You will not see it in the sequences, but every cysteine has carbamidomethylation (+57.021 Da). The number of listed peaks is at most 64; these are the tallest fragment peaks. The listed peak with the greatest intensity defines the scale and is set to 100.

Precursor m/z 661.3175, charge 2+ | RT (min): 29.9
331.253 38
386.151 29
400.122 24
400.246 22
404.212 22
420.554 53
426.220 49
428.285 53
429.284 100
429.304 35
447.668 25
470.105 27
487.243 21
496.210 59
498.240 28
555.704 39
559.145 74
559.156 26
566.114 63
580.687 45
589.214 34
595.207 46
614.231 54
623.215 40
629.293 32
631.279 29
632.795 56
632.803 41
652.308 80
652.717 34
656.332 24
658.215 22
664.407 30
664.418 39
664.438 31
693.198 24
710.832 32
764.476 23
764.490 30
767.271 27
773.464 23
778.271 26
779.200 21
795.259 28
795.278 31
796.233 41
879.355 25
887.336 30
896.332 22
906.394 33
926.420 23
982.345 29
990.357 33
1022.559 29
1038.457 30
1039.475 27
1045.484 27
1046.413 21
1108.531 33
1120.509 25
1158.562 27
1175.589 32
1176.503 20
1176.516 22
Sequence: GY[Phospho]EEVHVPALK [probable]
Modifications: phosphorylation on Y2
Chemical formula: C57H89N14O20P
Mass error: +6.8 ppm
Explained intensity: 16%
Backbone bonds with an ion: 5 of 10
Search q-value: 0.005
From protein: U5 small nuclear ribonucleoprotein 200 kDa helicase (SNRNP200, O75643)
Residues: 441-451
Organism: Homo sapiens
Neutral mass: 1320.620 Da
Identified fragments: 428.285 y4; 664.418 y6; 632.803 y10 2+; 559.145 b4; 658.215 b5; 795.278 b6; 447.668 b7 2+; 652.308 p-H2O 2+

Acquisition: The sample is from Homo sapiens. Sample conditions: strain: HEK293T; material: cell lysate; extract: TiO2 phosphopeptide enrichment. Enzyme used for proteolysis: trypsin.